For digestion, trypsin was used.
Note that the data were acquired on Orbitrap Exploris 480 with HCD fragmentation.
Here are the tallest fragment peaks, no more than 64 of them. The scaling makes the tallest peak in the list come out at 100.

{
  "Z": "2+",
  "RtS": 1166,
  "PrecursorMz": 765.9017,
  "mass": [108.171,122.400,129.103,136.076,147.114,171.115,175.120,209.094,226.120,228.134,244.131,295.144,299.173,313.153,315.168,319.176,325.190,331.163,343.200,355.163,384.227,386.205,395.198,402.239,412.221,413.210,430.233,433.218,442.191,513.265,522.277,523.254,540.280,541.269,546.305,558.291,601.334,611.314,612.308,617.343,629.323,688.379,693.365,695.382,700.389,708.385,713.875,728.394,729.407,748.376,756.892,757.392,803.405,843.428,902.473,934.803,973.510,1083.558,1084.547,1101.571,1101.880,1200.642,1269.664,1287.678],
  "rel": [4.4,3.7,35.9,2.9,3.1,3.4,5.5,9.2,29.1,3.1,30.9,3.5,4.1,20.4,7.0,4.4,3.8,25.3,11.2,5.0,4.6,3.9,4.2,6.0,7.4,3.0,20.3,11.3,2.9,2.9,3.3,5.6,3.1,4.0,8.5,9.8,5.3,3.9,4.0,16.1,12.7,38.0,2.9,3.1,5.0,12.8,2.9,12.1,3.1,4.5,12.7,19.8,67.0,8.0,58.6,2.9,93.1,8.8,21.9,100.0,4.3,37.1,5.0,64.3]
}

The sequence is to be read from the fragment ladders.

The precursor has m/z 765.9017 and charge 2+, which gives a neutral mass of 1529.789 Da.

In the y series, reading runs from the C-terminus and begins at water plus a proton (19.018):
y1 175.120: +156.102 = R
y3 319.176: +144.056 = a gap, perhaps G + S
y4 433.218: +114.042 = N
y5 546.305: +113.087 = L/I
y6 617.343: +71.038 = A
y7 688.379: +71.036 = A
y8 803.405: +115.026 = D
y9 902.473: +99.068 = V
y10 973.510: +71.037 = A
y11 1101.571: +128.061 = Q
y12 1200.642: +99.071 = V
y13 1287.678: +87.036 = S
From the last y ion to the intact peptide (MH+): 243.12 = a gap, perhaps D + K, or G + W, or R + S

Reading from the N-terminal end, the b series starts at a proton (1.007):
b2 244.131: +243.124 = a gap, perhaps D + K, or R + S
b3 331.163: +87.032 = S
b4 430.233: +99.070 = V
b5 558.291: +128.058 = Q
b6 629.323: +71.032 = A
b7 728.394: +99.071 = V
b8 843.428: +115.034 = D
b? 1269.664: +426.236 = residues left unassigned
Last b ion to MH+ minus water: 243.12 = a gap, perhaps D + K, or R + S

From b 1269.664, y 319.176 and the neutral mass: 57.04 = G
From b 1269.664, y 175.120 and the neutral mass: 87.02 = S

Together the steps give (243.124 Da)SVQAVDAALNGSR, with each open stretch written as its mass. L = Leu or Ile.

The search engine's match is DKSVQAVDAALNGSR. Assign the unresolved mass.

243.124 = DK (calculated 243.122)
Its calculated mass is 1529.780 Da, and the precursor gives 1529.789.

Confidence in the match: 0.99
Assignments:
175.120: y1
319.176: y3
433.218: y4
546.305: y5
617.343: y6
688.379: y7
803.405: y8
902.473: y9
973.510: y10
1101.571: y11
1200.642: y12
1287.678: y13
708.385: y14(2+)
244.131: b2
331.163: b3
430.233: b4
558.291: b5
629.323: b6
728.394: b7
843.428: b8
1269.664: b13
1083.558: y11-H2O
1084.547: y11-NH3
226.120: b2-H2O
313.153: b3-H2O
412.221: b4-H2O
413.210: b4-NH3
540.280: b5-H2O
541.269: b5-NH3
611.314: b6-H2O
612.308: b6-NH3
402.239: a4
601.334: a6
756.892: precursor-H2O(2+)
757.392: precursor-NH3(2+)
171.115: int. AV
228.134: int. VQ
299.173: int. VQA
315.168: int. SVQ
386.205: int. SVQA